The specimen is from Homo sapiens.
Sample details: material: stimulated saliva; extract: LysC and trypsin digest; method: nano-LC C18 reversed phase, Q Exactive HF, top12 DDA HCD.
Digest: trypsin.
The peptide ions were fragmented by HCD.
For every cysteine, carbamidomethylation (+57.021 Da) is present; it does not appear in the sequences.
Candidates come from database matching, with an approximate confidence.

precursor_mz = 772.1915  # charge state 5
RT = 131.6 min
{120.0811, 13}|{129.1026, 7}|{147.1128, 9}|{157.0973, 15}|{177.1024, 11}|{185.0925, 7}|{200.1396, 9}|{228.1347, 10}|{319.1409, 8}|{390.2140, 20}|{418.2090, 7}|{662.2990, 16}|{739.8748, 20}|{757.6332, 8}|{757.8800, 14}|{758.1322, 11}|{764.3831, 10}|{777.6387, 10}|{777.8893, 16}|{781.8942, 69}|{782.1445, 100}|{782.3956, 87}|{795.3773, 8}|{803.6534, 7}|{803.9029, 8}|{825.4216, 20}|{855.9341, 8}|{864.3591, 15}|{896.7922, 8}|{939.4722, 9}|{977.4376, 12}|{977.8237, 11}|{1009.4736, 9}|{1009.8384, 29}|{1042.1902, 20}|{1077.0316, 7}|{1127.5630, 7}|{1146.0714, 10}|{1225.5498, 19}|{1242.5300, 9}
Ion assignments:
mz,ion
147.1128,y(1)
1077.0316,y(16)^2
825.4216,y(19)^3
1009.8384,y(24)^3
1042.1902,y(25)^3
319.1409,b(4)
418.2090,b(5)
129.1026,y(1)-H2O
177.1024,a(2)
390.2140,a(5)
120.0811,immonium F
Potential peptides:
- GFGGVQVSPPNENVAIHNPFRPWWERYQPVSYK with an M+1 precursor, 0.85
- none of these, 0.15
Matched intensity: 22% | Observed mass: 3855.921 Da (M+1 peak)
Further peaks fit a co-eluting peptide: RGYFNEELSEILSDPSDDTK/3 at m/z 772.36, with y(6) 662.2990, y(8) 864.3591, y(9) 977.4376, b(8) 1009.4736, b(10) 1225.5498